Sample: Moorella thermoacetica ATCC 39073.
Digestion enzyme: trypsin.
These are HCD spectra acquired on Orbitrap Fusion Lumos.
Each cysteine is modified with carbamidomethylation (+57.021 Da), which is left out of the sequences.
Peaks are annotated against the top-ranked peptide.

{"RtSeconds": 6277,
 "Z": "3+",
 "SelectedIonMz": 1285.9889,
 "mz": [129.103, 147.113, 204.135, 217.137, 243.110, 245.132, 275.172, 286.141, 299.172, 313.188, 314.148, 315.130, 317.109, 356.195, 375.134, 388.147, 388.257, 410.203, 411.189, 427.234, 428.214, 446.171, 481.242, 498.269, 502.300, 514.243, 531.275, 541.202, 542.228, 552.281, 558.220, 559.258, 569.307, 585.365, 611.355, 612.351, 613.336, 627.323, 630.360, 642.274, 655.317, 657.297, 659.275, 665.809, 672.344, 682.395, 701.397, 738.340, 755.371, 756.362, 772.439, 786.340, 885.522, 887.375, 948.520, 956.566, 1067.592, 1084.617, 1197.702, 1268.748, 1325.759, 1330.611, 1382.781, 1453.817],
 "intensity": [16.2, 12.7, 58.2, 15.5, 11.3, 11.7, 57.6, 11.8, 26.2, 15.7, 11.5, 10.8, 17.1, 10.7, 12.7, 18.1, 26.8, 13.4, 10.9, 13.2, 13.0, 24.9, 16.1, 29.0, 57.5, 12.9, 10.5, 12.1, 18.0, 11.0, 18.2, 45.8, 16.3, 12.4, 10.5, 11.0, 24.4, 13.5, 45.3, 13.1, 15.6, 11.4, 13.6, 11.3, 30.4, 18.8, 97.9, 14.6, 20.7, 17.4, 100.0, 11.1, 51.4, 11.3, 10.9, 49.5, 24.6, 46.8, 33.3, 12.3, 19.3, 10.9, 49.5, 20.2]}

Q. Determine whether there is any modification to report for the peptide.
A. No, none to report.

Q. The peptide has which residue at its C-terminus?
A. Lysine [K].

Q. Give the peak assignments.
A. 129.10: y1-H2O | 147.11: y1 | 204.14: y2 | 217.14: a2 | 243.11: NQ internal | 245.13: b2 | 275.17: y3 | 286.14: DAV internal | 299.17: NAL internal | 313.19: AIQ internal | 314.15: AQN internal | 315.13: ENA internal | 317.11: SND internal | 356.20: NQI internal | 375.13: MEN internal | 388.15: ASND internal | 388.26: y4 | 427.23: AQNL internal | 428.21: ENAL internal | 446.17: MENA internal | 502.30: y5 | 542.23: b5-NH3 | 559.26: b5 | 613.34: y6-NH3 | 630.36: y6 | 655.32: b6-NH3 | 672.34: b6 | 701.40: y7 | 756.36: b7-NH3 | 772.44: y8 | 885.52: y9 | 1067.59: y11-NH3 | 1084.62: y11 | 1197.70: y12 | 1268.75: y13 | 1325.76: y14 | 1330.61: b12 | 1382.78: y15 | 1453.82: y16

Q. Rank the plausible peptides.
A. IMENALTSNNNQIDAVVASNDSTAGGAIQALAAQNLAGK (confidence 0.90)

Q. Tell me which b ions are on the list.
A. b2, b5, b6 and b12.